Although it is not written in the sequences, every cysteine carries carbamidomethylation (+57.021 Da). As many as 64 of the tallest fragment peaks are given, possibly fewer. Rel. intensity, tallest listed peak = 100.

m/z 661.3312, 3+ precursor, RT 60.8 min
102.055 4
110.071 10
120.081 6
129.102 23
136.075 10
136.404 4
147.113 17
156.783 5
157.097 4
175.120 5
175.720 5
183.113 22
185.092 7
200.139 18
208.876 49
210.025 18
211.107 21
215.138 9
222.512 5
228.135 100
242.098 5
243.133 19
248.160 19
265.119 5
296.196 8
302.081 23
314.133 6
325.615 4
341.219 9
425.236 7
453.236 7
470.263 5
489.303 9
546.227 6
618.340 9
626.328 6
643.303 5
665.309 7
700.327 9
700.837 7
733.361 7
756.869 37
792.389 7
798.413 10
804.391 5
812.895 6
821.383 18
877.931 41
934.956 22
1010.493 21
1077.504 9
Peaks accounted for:
- Imm-E, 102.06
- Imm-H, 110.07
- y1-H2O, 129.10
- y1, 147.11
- a2, 200.14
- b2-NH3, 211.11
- internal-LE-CO, 215.14
- b2, 228.14
- internal-LE, 243.13
- y2, 248.16
- b3, 341.22
- b4-NH3, 453.24
- b4, 470.26
- y4, 489.30
- y5, 618.34
- y13++, 700.33
- y6, 733.36
- y14++, 756.87
- y15++, 821.38
- y16++, 877.93
- y17++, 934.96
- y10, 1077.50
Proposed sequence: LNLELANHGSEAN[Deamidated]ELQTK (confidence 0.95)
Mods: deamidation on N13; Calculated monoisotopic mass: 1980.9752 Da; Error: -1.8 ppm; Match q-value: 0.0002; Measured neutral mass: 1980.972 Da

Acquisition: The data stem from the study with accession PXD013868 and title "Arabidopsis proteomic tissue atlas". Organism of origin: Arabidopsis thaliana. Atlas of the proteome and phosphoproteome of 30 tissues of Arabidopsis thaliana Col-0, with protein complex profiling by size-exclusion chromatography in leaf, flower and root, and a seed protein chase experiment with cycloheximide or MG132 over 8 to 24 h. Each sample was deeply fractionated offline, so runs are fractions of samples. Recorded for this sample: strain: Columbia-0; genotype: wild type. Enzyme: trypsin. The peptide ions were fragmented by HCD; the mass spectrometer was Q Exactive HF.